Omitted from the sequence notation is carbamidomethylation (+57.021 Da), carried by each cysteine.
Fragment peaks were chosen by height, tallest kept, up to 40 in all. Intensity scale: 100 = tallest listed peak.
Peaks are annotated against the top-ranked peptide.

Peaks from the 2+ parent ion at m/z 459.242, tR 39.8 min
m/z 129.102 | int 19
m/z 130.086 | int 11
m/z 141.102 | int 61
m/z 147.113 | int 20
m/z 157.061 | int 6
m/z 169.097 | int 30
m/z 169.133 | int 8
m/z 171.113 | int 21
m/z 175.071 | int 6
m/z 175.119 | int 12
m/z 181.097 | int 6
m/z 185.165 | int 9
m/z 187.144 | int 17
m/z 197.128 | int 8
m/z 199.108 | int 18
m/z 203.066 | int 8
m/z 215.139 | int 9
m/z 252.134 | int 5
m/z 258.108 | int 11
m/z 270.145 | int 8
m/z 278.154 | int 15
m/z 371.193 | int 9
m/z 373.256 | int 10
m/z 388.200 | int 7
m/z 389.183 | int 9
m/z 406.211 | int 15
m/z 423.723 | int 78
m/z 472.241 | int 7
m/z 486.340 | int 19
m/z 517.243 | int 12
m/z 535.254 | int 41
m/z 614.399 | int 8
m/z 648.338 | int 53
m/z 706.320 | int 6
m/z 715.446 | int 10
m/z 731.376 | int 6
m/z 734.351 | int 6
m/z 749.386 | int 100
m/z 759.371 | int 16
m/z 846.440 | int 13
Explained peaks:
- y1+ +K, 147.11
- y2+ +M, 278.15
- y3+ +Q, 406.21
- y4+ +E, 535.25
- y5+ +I, 648.34
- y6+ +T, 749.39
- y7+ +P, 846.44
- y7++, 423.72
- b2+ +AP, 169.10
- b3+ +T, 270.15
- y1-H2O+, 129.10
- y1-NH3+, 130.09
- y3-H2O+, 388.20
- y3-NH3+, 389.18
- y4-H2O+, 517.24
- y6-H2O+, 731.38
- b3-H2O+, 252.13
- a2+, 141.10
- int. PT-CO, 171.11
- int. PT-H2O, 181.10
- int. TI-CO, 187.14
- int. TI-H2O, 197.13
- int. PT, 199.11
- int. TI, 215.14
- int. EQ, 258.11
- int. IEQ, 371.19
- int. TIEQ, 472.24
Top hit: APTIEQMK - secure
Molecular formula: C39H68N10O13S; Monoisotopic mass: 916.4688 Da; Matched intensity: 83%; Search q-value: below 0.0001; Species: Homo sapiens; Order not fixed by the main ion series: none

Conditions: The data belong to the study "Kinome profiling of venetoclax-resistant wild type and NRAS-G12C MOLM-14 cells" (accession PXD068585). The sample was taken from Homo sapiens. Sample details: strain: MOLM-14; material: cells; genotype: NRAS G12C; extract: multiplexed kinase inhibitor bead enrichment. Cleaved with trypsin. Precursors were fragmented using HCD; instrument: Q Exactive HF.